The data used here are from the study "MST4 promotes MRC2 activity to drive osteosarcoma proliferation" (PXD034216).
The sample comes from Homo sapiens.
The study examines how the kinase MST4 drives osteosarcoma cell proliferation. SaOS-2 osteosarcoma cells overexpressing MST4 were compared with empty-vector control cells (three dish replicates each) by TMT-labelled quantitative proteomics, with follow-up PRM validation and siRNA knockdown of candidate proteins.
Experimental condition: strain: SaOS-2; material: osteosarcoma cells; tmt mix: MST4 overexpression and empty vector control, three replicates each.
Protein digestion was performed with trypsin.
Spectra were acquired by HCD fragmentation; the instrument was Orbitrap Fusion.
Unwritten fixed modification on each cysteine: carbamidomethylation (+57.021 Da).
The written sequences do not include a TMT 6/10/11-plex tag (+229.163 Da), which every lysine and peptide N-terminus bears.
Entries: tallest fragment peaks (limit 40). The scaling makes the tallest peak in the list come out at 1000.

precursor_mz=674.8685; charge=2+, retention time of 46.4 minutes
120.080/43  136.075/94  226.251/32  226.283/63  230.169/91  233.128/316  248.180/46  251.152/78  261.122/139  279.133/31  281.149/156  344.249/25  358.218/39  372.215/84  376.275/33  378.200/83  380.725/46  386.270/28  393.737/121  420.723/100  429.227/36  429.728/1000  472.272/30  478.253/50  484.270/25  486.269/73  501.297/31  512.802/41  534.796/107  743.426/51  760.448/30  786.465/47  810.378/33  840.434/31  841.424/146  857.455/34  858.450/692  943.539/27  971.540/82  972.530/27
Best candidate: RDIEDIPYV - 99%
Monoisotopic mass: 1347.7237 Da
Precursor error: -0.9 ppm
Bonds covered: 6 of 8
Source protein: Transcription elongation factor A protein-like 4 (TCEAL4, Q96EI5)
Residues: 207-215
Protein's organism: Homo sapiens
Residues whose order the peaks leave open: I3-E4, Y8-V9
Peak annotations:
ion	m/z
imm Y	136.075
whole tag	230.169
int. PY-CO	233.128
int. PY	261.122
y2	281.149
b4 2+	372.215
y3	378.200
b1	386.270
b5-H2O 2+	420.723
b5 2+	429.728
b2-NH3	484.270
b6 2+	486.269
b2	501.297
b7 2+	534.796
b4	743.426
b5-H2O	840.434
b5-NH3	841.424
b5	858.450
a6	943.539
b6	971.540